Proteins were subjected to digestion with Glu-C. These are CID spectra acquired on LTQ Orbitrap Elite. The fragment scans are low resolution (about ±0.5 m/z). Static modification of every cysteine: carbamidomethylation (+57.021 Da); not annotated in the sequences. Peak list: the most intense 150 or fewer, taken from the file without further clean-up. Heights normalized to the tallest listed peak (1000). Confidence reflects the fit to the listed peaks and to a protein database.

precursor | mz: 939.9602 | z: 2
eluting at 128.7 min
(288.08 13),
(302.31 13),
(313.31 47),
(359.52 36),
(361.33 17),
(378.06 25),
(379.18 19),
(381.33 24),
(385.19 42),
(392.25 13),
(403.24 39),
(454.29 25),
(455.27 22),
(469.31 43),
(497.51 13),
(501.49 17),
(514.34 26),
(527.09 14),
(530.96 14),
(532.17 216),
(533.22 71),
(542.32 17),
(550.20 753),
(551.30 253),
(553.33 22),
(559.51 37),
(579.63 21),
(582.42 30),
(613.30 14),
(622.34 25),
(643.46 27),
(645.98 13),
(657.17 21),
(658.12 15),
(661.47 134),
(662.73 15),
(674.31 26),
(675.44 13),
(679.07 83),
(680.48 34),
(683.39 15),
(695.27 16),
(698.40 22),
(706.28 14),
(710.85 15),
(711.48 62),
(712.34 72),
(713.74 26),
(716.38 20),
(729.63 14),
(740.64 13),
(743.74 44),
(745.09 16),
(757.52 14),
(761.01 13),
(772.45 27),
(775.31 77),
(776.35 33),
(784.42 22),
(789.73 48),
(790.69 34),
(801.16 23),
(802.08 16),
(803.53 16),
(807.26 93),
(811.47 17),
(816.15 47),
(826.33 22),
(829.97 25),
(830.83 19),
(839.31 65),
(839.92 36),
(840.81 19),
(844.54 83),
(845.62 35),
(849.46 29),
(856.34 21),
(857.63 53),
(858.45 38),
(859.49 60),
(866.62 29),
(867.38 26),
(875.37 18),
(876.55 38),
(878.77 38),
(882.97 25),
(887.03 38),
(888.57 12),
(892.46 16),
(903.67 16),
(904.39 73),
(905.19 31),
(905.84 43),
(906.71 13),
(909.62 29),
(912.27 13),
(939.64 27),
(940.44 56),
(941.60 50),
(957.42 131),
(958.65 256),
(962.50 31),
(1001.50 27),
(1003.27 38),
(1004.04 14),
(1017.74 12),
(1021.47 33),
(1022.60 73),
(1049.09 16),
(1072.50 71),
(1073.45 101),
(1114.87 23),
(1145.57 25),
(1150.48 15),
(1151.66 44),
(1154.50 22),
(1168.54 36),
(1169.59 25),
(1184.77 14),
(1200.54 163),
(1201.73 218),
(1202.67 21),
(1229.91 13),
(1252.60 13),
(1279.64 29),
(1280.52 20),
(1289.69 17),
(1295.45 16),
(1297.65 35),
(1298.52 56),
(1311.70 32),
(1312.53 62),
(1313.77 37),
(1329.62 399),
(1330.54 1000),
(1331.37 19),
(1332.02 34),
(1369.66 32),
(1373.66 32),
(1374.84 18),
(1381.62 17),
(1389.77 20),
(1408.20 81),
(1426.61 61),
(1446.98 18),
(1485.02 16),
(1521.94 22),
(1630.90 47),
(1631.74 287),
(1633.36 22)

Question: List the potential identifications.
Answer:
1. AIGVLQEFVDQEPGFTE (confidence 99%)

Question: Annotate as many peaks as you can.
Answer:
m/z 378.06: y3-H2O
m/z 454.29: b5
m/z 532.17: y5-H2O
m/z 533.22: y5-H2O M+1
m/z 550.20: y5
m/z 551.30: y5 M+1
m/z 582.42: b6
m/z 679.07: y6
m/z 807.26: y7
m/z 858.45: b8
m/z 904.39: y8-H2O
m/z 957.42: b9
m/z 1003.27: y9-H2O
m/z 1021.47: y9
m/z 1072.50: b10
m/z 1168.54: y10
m/z 1169.59: y10 M+1
m/z 1200.54: b11
m/z 1312.53: b12-NH3
m/z 1329.62: b12
m/z 1426.61: b13

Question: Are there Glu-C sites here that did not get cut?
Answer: Missed cleavages: 1; C-terminal to E7.

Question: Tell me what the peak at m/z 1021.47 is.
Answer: It is y9 at m/z 1021.47: the last 9 residues (VDQEPGFTE), charge 1+.